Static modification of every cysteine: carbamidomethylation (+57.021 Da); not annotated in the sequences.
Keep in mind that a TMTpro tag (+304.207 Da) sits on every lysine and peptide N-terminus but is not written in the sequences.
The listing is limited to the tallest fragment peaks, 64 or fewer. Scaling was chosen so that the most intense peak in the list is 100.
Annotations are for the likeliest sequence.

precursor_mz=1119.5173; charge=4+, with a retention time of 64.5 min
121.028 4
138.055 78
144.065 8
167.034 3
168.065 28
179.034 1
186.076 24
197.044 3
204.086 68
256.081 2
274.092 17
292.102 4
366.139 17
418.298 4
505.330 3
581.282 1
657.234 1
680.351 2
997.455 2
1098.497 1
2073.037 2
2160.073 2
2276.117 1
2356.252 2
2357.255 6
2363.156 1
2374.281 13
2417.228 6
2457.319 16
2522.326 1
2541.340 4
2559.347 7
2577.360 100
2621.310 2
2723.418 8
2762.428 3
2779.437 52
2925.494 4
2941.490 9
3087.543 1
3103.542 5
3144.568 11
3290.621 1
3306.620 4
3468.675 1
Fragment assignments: 581.282 -> y4 | 680.351 -> y5 +V | 997.455 -> y8 +GME | 1098.497 -> y9 +T | 418.298 -> b1 +I | 505.330 -> b2 +S | 138.055 -> oxonium HexNAc fragment | 144.065 -> oxonium HexNAc fragment | 168.065 -> oxonium HexNAc-2H2O | 186.076 -> oxonium HexNAc-H2O | 204.086 -> oxonium HexNAc | 274.092 -> oxonium NeuAc-H2O | 292.102 -> oxonium NeuAc | 366.139 -> oxonium HexHexNAc | 657.234 -> oxonium HexHexNAcNeuAc | 2374.281 -> Y0 | 2577.360 -> Y1 | 2723.418 -> Y1+Fuc
Peptide candidates:
* ISPGKN[Glycan:HexNAc5Hex4Fuc1NeuAc1]ATGMEVGWYR | 0.90
Mods: an N-glycan of composition HexNAc5Hex4Fuc1NeuAc1 on N6; Calculated monoisotopic mass: 4474.0375 Da; Explained intensity: 71%; Protein: Myelin-oligodendrocyte glycoprotein (Mog, Q63345); Residues: 53-68

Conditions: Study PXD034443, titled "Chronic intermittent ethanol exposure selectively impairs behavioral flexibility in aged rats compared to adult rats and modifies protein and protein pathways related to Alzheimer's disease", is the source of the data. The sample was prepared from Rattus norvegicus. The sample: material: hippocampus; time: aged (70 weeks old at start); tmt mix: ethanol gavage and water gavage rats; fraction: 8. Proteolysis: trypsin. The experiment used Q Exactive HF as its mass spectrometer.